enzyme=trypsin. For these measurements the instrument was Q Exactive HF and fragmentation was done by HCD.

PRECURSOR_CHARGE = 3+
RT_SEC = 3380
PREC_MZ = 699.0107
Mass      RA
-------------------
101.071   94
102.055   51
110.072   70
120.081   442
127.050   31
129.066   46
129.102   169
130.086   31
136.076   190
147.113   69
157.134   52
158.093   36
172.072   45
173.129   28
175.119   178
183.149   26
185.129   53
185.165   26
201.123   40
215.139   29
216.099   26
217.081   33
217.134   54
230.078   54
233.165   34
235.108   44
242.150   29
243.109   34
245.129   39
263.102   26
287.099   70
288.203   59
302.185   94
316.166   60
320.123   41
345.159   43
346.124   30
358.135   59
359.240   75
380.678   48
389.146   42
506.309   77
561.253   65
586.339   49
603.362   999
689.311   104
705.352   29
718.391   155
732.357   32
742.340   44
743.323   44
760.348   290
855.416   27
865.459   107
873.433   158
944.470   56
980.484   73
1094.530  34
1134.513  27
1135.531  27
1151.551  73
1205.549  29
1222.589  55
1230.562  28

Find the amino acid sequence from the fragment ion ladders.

A neutral mass of 2094.010 Da follows from the precursor at m/z 699.0107 with charge 3+.

For the y series, read from the C-terminus and start from water plus a proton (19.018):
y1 175.119: +156.101 = R
y2 288.203: +113.084 = L/I
y3 359.240: +71.037 = A
y4 506.309: +147.069 = F
y5 603.362: +97.053 = P
y6 718.391: +115.029 = D
y7 865.459: +147.068 = F
y8 980.484: +115.025 = D
y9 1094.530: +114.046 = N
y10 1151.551: +57.021 = G
y11 1222.589: +71.038 = A
From the end of the y ladder to the whole peptide (MH+): 872.43 = residues not identified by this step

b ions in order from the N-terminus, measured from a proton (1.007):
b ion 561.253: +560.246 = residues not identified by this step
b ion 689.311: +128.058 = Q
b ion 760.348: +71.037 = A
b ion 873.433: +113.085 = L/I
b ion 944.470: +71.037 = A
b ion 1230.562: +286.092 = residues not identified by this step

The steps fix <gap 560.246>QALAGNDFDPFALR, where a mass stands for residues that they leave open. Each L may be isoleucine.

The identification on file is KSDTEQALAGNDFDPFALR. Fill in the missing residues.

- KSDTE: calculated 560.244, observed 560.246
Whole peptide: calculated 2094.002 Da, measured 2094.010.

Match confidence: very strong, 99%
Ions assigned: 175.119 [y1], 288.203 [y2], 359.240 [y3], 506.309 [y4], 603.362 [y5], 302.185 [y5 2+], 718.391 [y6], 865.459 [y7], 980.484 [y8], 1094.530 [y9], 1151.551 [y10], 1222.589 [y11], 561.253 [b5], 689.311 [b6], 345.159 [b6 2+], 760.348 [b7], 380.678 [b7 2+], 873.433 [b8], 944.470 [b9], 1230.562 [b12], 158.093 [y1-NH3], 586.339 [y5-NH3], 1134.513 [y10-NH3], 1205.549 [y11-NH3], 742.340 [b7-H2O], 743.323 [b7-NH3], 855.416 [b8-H2O], 732.357 [a7], 129.066 [int(AG)], 157.134 [int(AL-CO)], 172.072 [int(GN)], 185.129 [int(AL)], 217.081 [int(DT)], 217.134 [int(PF-CO)], 230.078 [int(ND)], 235.108 [int(DF-CO)], 242.150 [int(LAG)], 243.109 [int(AGN)], 245.129 [int(PF)], 263.102 [int(DF)], 287.099 [int(GND)], 316.166 [int(PFA)], 346.124 [int(DTE)], 358.135 [int(AGND)], 101.071 [Q immonium], 102.055 [E immonium], 120.081 [F immonium]